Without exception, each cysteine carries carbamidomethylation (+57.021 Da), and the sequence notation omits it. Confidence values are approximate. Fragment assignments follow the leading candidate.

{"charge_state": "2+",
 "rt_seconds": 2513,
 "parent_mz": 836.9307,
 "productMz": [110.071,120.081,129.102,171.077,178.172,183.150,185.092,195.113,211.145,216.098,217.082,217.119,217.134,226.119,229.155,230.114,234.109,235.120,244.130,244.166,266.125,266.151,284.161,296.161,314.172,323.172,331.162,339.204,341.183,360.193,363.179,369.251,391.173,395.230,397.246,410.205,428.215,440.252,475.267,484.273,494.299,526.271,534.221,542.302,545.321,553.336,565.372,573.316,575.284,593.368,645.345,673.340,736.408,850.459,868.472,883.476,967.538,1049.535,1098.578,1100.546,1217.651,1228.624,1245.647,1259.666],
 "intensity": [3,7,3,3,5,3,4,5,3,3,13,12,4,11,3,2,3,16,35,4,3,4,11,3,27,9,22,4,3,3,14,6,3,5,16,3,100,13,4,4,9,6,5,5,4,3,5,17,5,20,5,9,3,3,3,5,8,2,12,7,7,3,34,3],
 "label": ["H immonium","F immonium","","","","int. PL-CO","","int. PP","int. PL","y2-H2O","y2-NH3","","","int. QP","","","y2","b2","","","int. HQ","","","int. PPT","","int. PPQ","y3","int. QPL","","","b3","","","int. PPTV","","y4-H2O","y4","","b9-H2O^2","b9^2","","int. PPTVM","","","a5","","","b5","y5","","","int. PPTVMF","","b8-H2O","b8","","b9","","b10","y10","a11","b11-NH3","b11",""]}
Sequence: PHQPLPPTVMFPPQS (prob. 99%)
Modified residues: none
Calculated monoisotopic mass: 1671.8443 Da
Bonds covered: 9 of 14
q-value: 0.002
Measured neutral mass: 1671.847 Da
Order not shown by the fragments: P1-H2, P4-L5, P6-T8, Q14-S15

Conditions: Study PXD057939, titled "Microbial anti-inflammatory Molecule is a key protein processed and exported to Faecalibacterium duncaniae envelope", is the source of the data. Sample: Faecalibacterium duncaniae. The study characterises the localisation and processing of the anti-inflammatory protein MAM in Faecalibacterium duncaniae A2-165. Culture supernatant peptides were sampled across growth (6, 9, 18, 25 h; four replicate cultures), and envelope and cytoplasmic fractions and a LiCl surface extract were profiled by proteomics. Sample conditions: strain: A2-165; medium: BHIS-GAC (brain heart infusion, yeast extract, glucose, acetate, cysteine); material: culture supernatant; extract: Oasis HLB solid-phase extraction, 10 kDa filtrate (peptides); time: 25 h (late stationary phase). Protease treatment was omitted before the peptides were measured. The measurements used Orbitrap Fusion Lumos as the mass spectrometer and HCD for fragmentation.